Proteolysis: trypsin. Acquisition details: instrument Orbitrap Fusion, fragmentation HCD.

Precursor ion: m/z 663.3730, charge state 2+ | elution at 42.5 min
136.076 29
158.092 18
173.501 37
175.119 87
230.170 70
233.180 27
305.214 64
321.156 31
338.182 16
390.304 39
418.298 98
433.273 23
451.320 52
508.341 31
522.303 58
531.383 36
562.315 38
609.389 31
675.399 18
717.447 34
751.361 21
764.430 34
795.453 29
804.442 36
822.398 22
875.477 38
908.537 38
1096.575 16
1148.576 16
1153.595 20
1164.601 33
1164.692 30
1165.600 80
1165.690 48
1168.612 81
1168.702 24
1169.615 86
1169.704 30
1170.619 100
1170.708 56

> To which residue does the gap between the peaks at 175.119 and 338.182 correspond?
Gap of 163.063 observed, consistent with residue mass 163.063 for tyrosine (Y).

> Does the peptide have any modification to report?
Yes, the peptide bears a TMTpro tag on the N-terminus.

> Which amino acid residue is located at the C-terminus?
Arginine (R)

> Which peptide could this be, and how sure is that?
(+304.21)-QEIEALYR
P(correct): 99%

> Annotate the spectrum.
175.119 (y1), 338.182 (y2), 522.303 (y4), 764.430 (y6), 433.273 (b1), 562.315 (b2), 675.399 (b3), 804.442 (b4), 875.477 (b5), 158.092 (y1-NH3), 321.156 (y2-NH3), 136.076 (imm Y), 305.214 (intact tag)